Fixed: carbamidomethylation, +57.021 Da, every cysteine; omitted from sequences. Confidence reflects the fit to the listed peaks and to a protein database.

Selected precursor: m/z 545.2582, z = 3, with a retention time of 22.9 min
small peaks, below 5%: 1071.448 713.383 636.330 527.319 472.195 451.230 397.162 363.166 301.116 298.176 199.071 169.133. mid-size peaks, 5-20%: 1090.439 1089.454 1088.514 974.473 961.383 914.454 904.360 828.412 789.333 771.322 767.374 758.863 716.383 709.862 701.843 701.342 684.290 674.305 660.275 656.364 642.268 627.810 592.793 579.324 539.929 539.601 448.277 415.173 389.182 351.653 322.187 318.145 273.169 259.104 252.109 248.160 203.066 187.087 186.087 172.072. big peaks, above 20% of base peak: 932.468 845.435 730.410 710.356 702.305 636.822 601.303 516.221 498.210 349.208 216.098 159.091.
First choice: HNYTWSDGQPVTTK
Probability correct: 0.99
Formula: C72H104N20O24
Calculated mass: 1632.7532 Da
Precursor mass error: -0.3 ppm
Intensity explained: 53%
Backbone bonds with an ion: 11 of 13
Protein's organism: Ferrimicrobium acidiphilum
Observed mass: 1632.753 Da
Residues the ladder does not order: H1-N2, T13-K14
Marked peaks: [(248.160, "y2+"), (349.208, "y3+"), (448.277, "y4+"), (273.169, "y5++"), (730.410, "y7+"), (845.435, "y8+"), (932.468, "y9+"), (252.109, "b2+"), (415.173, "b3+"), (516.221, "b4+"), (702.305, "b5+"), (351.653, "b5++"), (789.333, "b6+"), (904.360, "b7+"), (961.383, "b8+"), (527.319, "y5-H2O+"), (656.364, "y6-NH3+"), (713.383, "y7-NH3+"), (828.412, "y8-NH3+"), (914.454, "y9-H2O+"), (601.303, "y11-H2O++"), (397.162, "b3-H2O+"), (498.210, "b4-H2O+"), (684.290, "b5-H2O+"), (771.322, "b6-H2O+"), (674.305, "a5+"), (186.087, "int. GQ"), (203.066, "int. SD"), (298.176, "int. PVT"), (301.116, "int. DGQ"), (159.091, "imm. W")]

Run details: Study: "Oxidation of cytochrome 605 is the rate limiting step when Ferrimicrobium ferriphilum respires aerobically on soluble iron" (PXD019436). The origin of the sample is Ferrimicrobium acidiphilum DSM 19497. Sample conditions: strain: DSM 19497; material: cells. The protease used was trypsin. Instrument = Orbitrap Fusion; fragmentation = HCD.